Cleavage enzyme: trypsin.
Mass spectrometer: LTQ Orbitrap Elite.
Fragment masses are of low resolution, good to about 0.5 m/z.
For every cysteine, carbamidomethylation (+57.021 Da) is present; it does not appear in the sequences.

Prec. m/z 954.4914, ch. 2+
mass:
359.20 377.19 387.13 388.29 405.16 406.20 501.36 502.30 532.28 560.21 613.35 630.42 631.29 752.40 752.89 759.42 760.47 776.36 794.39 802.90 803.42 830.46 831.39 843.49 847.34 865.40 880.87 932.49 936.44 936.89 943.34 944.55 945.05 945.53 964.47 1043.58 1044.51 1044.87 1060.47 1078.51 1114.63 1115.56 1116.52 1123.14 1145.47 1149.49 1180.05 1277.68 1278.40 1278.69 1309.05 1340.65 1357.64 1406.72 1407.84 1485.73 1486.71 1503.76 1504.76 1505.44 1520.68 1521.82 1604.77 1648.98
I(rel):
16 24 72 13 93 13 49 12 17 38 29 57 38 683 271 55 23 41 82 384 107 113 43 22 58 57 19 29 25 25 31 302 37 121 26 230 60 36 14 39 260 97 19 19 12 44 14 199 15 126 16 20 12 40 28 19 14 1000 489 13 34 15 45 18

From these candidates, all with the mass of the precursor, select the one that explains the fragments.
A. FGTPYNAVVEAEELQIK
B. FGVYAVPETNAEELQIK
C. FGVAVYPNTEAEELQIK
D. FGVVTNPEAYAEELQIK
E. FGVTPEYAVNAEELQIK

E, which is FGVTPEYAVNAEELQIK. Matched b and y ions: 13 for A, 16 for B, 15 for C, 16 for D and 25 for E.

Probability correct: 99%
Peak identities: 377.19 a4, 387.13 b4-H2O, 405.16 b4, 406.20 b4 isotope, 501.36 y4, 630.42 y5, 631.29 b6, 752.40 y13++, 759.42 y6, 760.47 y6 isotope, 776.36 b7-H2O, 794.39 b7, 802.90 y14++, 830.46 y7, 831.39 y7 isotope, 843.49 y15-H2O++, 847.34 b8-H2O, 865.40 b8, 936.44 a9, 944.55 y8, 964.47 b9, 1043.58 y9, 1044.51 y9 isotope, 1060.47 b10-H2O, 1078.51 b10, 1114.63 y10, 1115.56 y10 isotope, 1149.49 b11, 1277.68 y11, 1406.72 y12, 1407.84 y12 isotope, 1485.73 y13-H2O, 1503.76 y13, 1504.76 y13 isotope, 1520.68 b14, 1521.82 b14 isotope, 1604.77 y14